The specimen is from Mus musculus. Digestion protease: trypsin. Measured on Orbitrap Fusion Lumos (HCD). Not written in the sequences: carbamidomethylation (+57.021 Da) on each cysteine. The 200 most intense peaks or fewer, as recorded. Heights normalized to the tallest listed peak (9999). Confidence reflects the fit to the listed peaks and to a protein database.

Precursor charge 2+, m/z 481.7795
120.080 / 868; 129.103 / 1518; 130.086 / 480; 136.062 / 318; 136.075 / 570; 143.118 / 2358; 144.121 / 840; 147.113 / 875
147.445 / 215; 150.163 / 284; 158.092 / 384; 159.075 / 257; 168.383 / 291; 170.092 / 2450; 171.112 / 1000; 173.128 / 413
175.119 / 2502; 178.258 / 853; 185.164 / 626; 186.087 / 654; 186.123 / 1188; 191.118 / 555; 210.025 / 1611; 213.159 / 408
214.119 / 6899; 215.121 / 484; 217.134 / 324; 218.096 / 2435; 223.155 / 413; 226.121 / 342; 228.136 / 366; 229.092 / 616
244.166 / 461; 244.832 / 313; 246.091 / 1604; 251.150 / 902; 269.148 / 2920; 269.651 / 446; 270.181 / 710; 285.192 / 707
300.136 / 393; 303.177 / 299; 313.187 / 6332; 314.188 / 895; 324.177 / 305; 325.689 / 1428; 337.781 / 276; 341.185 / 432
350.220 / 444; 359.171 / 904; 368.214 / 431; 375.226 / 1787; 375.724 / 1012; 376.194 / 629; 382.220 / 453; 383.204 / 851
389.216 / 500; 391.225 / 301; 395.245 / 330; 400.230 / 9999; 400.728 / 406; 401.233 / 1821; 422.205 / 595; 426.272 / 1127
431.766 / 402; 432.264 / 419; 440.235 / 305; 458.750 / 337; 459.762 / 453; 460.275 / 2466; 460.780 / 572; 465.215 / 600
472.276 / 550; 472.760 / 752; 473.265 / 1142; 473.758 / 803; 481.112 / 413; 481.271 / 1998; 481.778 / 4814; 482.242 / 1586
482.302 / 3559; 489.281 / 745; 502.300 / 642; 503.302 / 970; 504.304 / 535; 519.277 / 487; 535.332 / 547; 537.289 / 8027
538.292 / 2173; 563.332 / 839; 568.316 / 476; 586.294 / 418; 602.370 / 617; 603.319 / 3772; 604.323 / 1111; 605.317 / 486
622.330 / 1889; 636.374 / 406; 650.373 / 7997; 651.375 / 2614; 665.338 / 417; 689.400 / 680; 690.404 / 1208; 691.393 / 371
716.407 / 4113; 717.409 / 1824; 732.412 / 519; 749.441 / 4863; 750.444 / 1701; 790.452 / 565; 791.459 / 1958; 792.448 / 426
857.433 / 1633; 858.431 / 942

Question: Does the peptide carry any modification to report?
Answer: Yes, namely carbamylation on the N-terminus.

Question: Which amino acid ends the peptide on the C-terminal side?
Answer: The residue is arginine (R).

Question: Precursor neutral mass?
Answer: 961.544 Da, calculated as (m/z − 1.00728) × 2.

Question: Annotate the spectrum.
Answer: 158.09 -> y1-NH3 | 175.12 -> y1 | 185.16 -> internal IV-CO | 186.12 -> a2 | 213.16 -> internal IV | 214.12 -> b2 | 215.12 -> b2 13C | 223.16 -> internal LH-CO | 251.15 -> internal LH | 269.15 -> y4^2+ | 269.65 -> y4^2+ 13C | 285.19 -> a3 | 303.18 -> y2 | 313.19 -> b3 | 314.19 -> b3 13C | 325.69 -> y5^2+ | 350.22 -> internal VLH | 375.23 -> y6^2+ | 375.72 -> y6^2+ 13C | 382.22 -> y3-H2O | 383.20 -> y3-NH3 | 400.23 -> y3 | 401.23 -> y3 13C | 426.27 -> b4 | 431.77 -> y7^2+ | 432.26 -> y7^2+ 13C | 473.27 -> p-NH3^2+ | 481.78 -> p^2+ | 519.28 -> y4-H2O | 535.33 -> a5 | 537.29 -> y4 | 538.29 -> y4 13C | 563.33 -> b5 | 650.37 -> y5 | 651.38 -> y5 13C | 732.41 -> y6-NH3 | 749.44 -> y6 | 750.44 -> y6 13C

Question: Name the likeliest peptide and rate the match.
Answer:
#1 [+43.0058]-GIVLHPQR: 90%